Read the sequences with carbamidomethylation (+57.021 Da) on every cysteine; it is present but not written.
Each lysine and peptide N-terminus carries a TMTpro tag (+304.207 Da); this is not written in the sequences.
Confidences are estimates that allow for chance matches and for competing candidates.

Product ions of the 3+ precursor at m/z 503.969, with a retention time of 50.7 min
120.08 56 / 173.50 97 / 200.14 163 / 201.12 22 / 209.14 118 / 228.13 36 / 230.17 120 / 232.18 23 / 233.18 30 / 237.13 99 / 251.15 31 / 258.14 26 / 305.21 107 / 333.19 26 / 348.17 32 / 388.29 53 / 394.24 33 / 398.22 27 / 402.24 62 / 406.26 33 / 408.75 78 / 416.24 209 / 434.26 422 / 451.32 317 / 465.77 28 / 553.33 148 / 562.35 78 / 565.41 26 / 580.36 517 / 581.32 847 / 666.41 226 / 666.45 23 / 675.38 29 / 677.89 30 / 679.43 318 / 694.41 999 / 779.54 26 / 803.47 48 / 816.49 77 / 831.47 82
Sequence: FLEHVEK
Probability: 0.85
Competing matches: FELHVEK [0.05]
Modifications: only the fixed ones
Source protein: DNA excision repair protein ERCC-6-like (Ercc6l, D4A0G9)
Protein positions: 961-967
Species: Rattus norvegicus
Precursor neutral mass: 1508.885 Da
Fragment assignments for the first candidate: 120.08 is F immonium | 209.14 is int(HV-CO) | 237.13 is int(HV) | 305.21 is tag ion | 408.75 is y4²⁺ | 416.24 is b4²⁺ | 451.32 is y1 | 465.77 is b5²⁺ | 562.35 is y2-H2O | 580.36 is y2 | 666.41 is a3 | 679.43 is y3 | 694.41 is b3 | 803.47 is a4 | 816.49 is y4 | 831.47 is b4

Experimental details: Source species: Rattus norvegicus. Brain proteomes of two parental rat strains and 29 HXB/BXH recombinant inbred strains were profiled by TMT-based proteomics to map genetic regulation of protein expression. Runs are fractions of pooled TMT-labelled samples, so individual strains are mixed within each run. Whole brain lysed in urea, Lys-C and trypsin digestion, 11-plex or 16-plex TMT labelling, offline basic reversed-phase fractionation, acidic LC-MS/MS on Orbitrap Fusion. Sample details: material: whole brain. The proteins were cleaved with trypsin. The mass spectrometer used was Orbitrap Fusion, with HCD as the fragmentation method.